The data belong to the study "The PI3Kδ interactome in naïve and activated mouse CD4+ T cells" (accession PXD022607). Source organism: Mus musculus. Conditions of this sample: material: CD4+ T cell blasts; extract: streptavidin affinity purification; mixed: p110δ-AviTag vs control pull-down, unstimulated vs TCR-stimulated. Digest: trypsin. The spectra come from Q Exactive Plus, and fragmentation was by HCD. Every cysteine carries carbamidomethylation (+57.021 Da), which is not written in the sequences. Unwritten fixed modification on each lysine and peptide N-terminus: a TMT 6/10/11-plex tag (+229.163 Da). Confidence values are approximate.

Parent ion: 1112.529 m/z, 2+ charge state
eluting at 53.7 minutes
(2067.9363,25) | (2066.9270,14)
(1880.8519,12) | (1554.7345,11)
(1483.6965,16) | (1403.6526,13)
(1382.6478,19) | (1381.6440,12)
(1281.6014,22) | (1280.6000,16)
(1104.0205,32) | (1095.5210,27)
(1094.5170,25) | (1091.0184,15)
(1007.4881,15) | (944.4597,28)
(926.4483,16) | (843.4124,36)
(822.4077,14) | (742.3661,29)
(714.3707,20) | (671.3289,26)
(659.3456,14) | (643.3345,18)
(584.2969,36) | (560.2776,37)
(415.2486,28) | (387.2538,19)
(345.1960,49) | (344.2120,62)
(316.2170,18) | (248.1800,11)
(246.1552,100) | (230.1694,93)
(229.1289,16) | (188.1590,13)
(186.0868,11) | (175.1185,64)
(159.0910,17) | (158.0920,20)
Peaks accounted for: none
Best hit: no reliable match
Measured neutral mass: 2223.043 Da